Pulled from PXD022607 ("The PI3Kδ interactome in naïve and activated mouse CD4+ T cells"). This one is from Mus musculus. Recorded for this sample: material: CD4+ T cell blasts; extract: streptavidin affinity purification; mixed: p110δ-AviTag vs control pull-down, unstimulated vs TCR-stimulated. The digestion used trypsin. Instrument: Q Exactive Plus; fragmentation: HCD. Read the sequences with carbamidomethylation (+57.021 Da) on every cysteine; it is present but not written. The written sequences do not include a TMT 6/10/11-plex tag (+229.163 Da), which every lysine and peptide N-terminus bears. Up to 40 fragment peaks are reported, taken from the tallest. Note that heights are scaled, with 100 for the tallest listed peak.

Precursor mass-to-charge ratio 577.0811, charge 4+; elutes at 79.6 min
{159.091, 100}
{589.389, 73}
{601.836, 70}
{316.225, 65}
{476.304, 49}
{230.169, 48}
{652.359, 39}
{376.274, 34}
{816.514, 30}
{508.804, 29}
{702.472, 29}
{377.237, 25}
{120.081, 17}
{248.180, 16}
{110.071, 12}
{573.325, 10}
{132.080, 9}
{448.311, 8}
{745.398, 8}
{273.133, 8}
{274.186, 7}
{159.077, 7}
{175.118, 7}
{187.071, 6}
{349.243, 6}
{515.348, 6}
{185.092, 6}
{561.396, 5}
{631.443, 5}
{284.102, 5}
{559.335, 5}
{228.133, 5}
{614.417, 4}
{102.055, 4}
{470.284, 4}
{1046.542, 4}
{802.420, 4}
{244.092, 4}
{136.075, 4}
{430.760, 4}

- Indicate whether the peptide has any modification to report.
  Negative.

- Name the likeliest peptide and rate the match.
  1) FVLINWTGEGVNDVRK - 99%

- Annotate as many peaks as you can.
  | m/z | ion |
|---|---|
| 376.274 | y1 |
| 631.443 | y3 |
| 316.225 | y3++ |
| 430.760 | y5++ |
| 508.804 | y7++ |
| 573.325 | y8++ |
| 601.836 | y9++ |
| 652.359 | y10++ |
| 745.398 | y11++ |
| 802.420 | y12++ |
| 377.237 | b1 |
| 476.304 | b2 |
| 589.389 | b3 |
| 702.472 | b4 |
| 816.514 | b5 |
| 515.348 | y2-NH3 |
| 614.417 | y3-NH3 |
| 349.243 | a1 |
| 448.311 | a2 |
| 561.396 | a3 |
| 159.077 | int TG |
| 187.071 | int GE |
| 228.133 | int IN |
| 244.092 | int GEG |
| 102.055 | imm E |
| 120.081 | imm F |
| 159.091 | imm W |
| 230.169 | tag ion |

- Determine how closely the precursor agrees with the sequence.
  Error in ppm: -1.9 (calculated m/z 577.0822).

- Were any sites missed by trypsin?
  1, on the C-terminal side of R15.

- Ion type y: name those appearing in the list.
  y1, y3, y5, y7, y8, y9, y10, y11 and y12.

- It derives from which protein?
  Drebrin-like protein (Dbnl, Q62418), residues 79 to 94.